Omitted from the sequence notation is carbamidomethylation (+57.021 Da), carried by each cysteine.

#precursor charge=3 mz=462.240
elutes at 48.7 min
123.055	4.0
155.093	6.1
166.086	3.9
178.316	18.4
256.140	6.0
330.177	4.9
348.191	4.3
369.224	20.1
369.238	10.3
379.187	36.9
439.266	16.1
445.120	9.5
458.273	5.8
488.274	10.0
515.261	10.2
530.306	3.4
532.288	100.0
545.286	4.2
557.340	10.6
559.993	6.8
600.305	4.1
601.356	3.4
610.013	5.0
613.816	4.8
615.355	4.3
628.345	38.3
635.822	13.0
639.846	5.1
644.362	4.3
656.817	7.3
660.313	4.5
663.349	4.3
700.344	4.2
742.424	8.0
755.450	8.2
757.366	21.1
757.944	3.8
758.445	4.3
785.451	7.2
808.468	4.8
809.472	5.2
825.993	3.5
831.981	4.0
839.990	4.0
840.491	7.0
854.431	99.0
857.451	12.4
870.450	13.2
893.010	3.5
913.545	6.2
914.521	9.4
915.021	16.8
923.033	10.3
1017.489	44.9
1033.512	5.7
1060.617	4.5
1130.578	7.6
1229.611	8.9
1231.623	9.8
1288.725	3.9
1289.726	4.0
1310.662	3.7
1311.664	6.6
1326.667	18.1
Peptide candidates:
1. HTIYLPDCRPL (prob. 0.99)
Molecular formula: C62H97N17O17S | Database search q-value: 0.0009 | Measured neutral mass: 1383.698 Da | Stretches of unproven order: R9-P10
Marked peaks: 155.093 c1, 256.140 c2, 369.224 c3, 369.238 z3, 379.187 y6^2+, 515.261 b4, 532.288 c4, 545.286 y4, 628.345 b5, 635.822 c10^2+, 644.362 c5-1, 660.313 y5, 742.424 c6, 757.366 y6, 854.431 z7, 857.451 c7, 870.450 y7, 1017.489 c8, 1033.512 y8, 1130.578 z9, 1231.623 z10

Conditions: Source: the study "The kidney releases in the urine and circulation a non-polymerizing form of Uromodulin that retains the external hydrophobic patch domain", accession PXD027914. Species: Homo sapiens. Conditions of this sample: method: Orbitrap Fusion Lumos, chymotrypsin digest, EThcD. Digestion enzyme: chymotrypsin. How were the ions fragmented? By EThcD.